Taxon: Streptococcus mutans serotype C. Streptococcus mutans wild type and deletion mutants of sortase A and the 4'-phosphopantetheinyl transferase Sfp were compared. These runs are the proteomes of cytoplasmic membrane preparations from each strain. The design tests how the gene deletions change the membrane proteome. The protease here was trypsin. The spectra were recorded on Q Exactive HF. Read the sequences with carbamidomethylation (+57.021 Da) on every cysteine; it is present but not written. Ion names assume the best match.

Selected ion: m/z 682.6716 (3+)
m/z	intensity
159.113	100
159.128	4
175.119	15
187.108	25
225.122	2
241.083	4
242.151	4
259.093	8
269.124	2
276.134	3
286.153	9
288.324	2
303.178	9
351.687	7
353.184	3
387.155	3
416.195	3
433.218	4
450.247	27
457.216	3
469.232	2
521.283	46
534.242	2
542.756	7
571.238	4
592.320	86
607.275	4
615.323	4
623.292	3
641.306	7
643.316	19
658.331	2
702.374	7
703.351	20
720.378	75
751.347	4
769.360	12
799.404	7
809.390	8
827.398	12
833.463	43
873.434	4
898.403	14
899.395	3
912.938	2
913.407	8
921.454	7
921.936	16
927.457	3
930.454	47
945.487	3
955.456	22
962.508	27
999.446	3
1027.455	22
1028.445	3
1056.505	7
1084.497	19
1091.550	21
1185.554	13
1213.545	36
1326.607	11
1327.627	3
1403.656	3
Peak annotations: 175.119 [y1]; 303.178 [y2]; 450.247 [y3]; 521.283 [y4]; 592.320 [y5]; 720.378 [y6]; 833.463 [y7]; 962.508 [y8]; 1091.550 [y9]; 873.434 [y15²⁺]; 930.454 [y16²⁺]; 187.108 [b2]; 643.316 [b6]; 827.398 [b8]; 955.456 [b9]; 1084.497 [b10]; 542.756 [b10²⁺]; 1213.545 [b11]; 607.275 [b11²⁺]; 286.153 [y2-NH3]; 433.218 [y3-NH3]; 703.351 [y6-NH3]; 945.487 [y8-NH3]; 921.454 [y16-H2O²⁺]; 921.936 [y16-NH3²⁺]; 809.390 [b8-H2O]; 469.232 [b9-H2O²⁺]; 534.242 [b10-NH3²⁺]; 159.113 [a2]; 615.323 [a6]; 799.404 [a8]; 1056.505 [a10]; 1185.554 [a11]; 241.083 [int. EE-H2O]; 242.151 [int. LQ]; 259.093 [int. EE]; 276.134 [int. FQ]; 457.216 [int. NGRE]; 571.238 [int. PSQEE]
Candidate sequences:
- SVNGREPSQEELQAAFQR	99%
Modifications: none | Error: +0.2 ppm | Protein match: Uncharacterized protein (SMU_1644c, Q8DSW4) | Order taken from the database: S1-V2, G4-E6, P7-S8